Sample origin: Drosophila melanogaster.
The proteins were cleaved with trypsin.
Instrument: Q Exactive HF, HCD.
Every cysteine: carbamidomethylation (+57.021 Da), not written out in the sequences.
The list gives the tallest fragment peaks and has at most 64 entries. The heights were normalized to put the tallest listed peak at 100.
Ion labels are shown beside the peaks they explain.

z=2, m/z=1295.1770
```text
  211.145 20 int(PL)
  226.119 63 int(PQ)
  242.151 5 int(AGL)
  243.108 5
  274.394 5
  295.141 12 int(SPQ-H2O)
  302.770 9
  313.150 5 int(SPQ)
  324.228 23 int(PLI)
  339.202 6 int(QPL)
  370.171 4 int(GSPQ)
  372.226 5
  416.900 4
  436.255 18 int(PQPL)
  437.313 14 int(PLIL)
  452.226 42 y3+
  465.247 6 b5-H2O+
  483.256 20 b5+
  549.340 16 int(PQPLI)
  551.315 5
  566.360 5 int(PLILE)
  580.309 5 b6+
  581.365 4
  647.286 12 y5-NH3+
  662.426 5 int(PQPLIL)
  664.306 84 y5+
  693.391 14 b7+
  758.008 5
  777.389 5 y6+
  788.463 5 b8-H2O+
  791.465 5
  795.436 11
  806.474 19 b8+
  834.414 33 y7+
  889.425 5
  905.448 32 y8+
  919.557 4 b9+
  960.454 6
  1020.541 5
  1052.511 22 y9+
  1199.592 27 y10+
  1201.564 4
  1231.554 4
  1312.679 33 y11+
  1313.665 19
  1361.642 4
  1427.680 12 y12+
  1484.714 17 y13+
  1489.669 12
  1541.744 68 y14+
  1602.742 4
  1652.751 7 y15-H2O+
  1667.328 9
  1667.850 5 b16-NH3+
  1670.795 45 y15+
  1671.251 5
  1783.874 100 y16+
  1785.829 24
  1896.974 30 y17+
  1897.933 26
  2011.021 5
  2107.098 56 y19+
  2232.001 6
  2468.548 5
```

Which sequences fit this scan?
{"LGSPQPLILEGGDIFFAGLPDNYR": 0.99}